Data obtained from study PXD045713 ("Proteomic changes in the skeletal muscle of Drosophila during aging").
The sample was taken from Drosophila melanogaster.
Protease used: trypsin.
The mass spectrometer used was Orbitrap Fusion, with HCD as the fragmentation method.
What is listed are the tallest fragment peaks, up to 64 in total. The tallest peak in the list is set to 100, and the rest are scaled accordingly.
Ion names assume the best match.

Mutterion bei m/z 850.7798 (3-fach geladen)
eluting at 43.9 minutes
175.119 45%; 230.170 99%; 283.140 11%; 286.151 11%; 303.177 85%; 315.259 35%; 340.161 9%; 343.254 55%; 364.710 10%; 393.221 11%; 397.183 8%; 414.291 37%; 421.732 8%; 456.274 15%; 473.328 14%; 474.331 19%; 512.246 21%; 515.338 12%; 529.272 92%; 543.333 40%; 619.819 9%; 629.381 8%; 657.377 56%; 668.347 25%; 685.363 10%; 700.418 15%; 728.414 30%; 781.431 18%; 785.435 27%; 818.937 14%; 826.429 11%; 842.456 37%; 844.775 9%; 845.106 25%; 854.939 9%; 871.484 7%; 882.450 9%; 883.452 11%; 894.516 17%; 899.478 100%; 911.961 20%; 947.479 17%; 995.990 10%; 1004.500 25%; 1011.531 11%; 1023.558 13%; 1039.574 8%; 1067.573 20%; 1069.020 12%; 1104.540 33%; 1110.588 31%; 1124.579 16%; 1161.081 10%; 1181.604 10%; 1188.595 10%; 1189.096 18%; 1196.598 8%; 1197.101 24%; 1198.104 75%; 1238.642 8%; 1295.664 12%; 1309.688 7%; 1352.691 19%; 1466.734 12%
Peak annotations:
175.119 → y1
230.170 → tag ion
283.140 → internal PAN
286.151 → y2-NH3
303.177 → y2
315.259 → a1
340.161 → internal GPAN
343.254 → b1
397.183 → internal PANGG
414.291 → b2
456.274 → y7^2+
512.246 → y4-NH3
515.338 → a3
529.272 → y4
543.333 → b3
629.381 → a4
657.377 → b4
668.347 → y5-NH3
700.418 → a5
728.414 → b5
781.431 → y6-NH3
785.435 → b6
826.429 → y15^2+
842.456 → b7
844.775 → parent-H2O^3+
845.106 → parent-NH3^3+
854.939 → y16^2+
871.484 → a8
882.450 → b8-NH3
883.452 → y17^2+
894.516 → y7-NH3
899.478 → b8
911.961 → y18^2+
947.479 → y19^2+
995.990 → y20-NH3^2+
1004.500 → y20^2+
1011.531 → b19^2+
1023.558 → y8-NH3
1039.574 → a10
1067.573 → b10
1069.020 → y21^2+
1104.540 → y22^2+
1110.588 → y9-NH3
1124.579 → b21^2+
1181.604 → b11
1238.642 → b12
1295.664 → b13
1352.691 → y12-NH3
1466.734 → y13-NH3
Candidate peptides:
1. (tmt)-LAENAGGGPANGGQSELLRPEQR [confident]
Modifications: a TMT 6/10/11-plex tag on the N-terminus
Precursor mass error: +1.0 ppm
Bond coverage: 16 of 22
Taxon: Drosophila melanogaster
Order taken from the database: P9-A10, Q14-E16, L17-R19, P20-E21